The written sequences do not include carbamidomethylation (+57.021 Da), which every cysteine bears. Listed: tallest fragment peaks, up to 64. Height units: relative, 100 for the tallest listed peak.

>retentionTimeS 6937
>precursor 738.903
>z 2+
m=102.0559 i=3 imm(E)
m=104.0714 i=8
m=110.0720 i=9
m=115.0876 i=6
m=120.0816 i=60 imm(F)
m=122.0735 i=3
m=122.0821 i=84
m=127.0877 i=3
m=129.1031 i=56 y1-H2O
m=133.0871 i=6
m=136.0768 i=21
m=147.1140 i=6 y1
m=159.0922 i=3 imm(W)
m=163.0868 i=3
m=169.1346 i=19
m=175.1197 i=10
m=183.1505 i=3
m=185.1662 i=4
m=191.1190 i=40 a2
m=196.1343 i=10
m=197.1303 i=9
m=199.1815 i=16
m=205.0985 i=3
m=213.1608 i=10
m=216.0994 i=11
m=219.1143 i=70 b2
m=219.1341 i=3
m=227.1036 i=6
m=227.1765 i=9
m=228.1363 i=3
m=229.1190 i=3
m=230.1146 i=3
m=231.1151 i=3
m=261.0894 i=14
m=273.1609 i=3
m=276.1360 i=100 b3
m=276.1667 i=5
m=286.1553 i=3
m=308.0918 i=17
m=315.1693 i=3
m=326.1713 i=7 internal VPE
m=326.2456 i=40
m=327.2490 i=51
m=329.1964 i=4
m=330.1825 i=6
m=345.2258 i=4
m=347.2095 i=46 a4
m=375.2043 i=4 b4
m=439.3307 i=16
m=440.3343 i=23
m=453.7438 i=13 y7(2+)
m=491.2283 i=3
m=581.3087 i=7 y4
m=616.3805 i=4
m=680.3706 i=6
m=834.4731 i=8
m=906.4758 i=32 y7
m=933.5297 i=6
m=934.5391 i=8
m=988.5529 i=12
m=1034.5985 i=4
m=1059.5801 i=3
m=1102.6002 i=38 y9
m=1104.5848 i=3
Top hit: AFGVPVPEVTWFK
Posterior probability: 99%
Molecular formula: C74H105N15O17
Calculated mass: 1475.7813 Da
Explained intensity: 49%
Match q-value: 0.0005
Protein match: Secreted protein, putative (8041721, B7QIE6)
Organism: Ixodes scapularis
Measured neutral mass: 1475.791 Da

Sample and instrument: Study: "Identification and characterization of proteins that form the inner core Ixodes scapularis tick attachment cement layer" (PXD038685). Species listed for the study: Ixodes scapularis and Oryctolagus cuniculus. Sample details: extract: urea protein extract, trypsin digest. Peptides were produced with trypsin as the protease. The data come from Q Exactive HF.